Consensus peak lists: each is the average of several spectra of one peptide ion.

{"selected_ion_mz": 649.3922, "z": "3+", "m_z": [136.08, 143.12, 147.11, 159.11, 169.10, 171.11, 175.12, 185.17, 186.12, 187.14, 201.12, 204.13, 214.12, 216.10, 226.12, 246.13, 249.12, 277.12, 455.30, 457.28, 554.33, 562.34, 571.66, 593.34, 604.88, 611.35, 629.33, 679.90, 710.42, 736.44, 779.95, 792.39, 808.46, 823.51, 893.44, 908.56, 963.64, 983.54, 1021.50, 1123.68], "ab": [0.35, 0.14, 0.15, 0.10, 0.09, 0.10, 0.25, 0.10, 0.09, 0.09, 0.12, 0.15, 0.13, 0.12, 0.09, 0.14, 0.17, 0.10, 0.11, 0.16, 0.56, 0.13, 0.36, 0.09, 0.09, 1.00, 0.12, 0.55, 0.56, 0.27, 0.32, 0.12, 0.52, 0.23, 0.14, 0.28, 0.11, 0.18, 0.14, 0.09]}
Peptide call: VNKIKGPILC[Carbamidomethyl]LVGPPGVGK (almost certain)
Molecular formula: C89H156N24O22S
Taxon: Escherichia coli
Order not fixed by the main ion series: V1-N2, K3-I4, K5-L9, P15-V17
Fragment ions: {"y1": 147.11, "y2": 204.13, "y5": 457.28, "y6": 554.33, "y7": 611.35, "y8": 710.42, "y9": 823.51, "y10": 983.54, "b2": 214.12, "b4": 455.30, "b9": 963.64, "b10": 1123.68, "b10(2+)": 562.34, "a2": 186.12}

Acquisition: The sample analysed here came from Escherichia coli. Peptide fragmentation: HCD.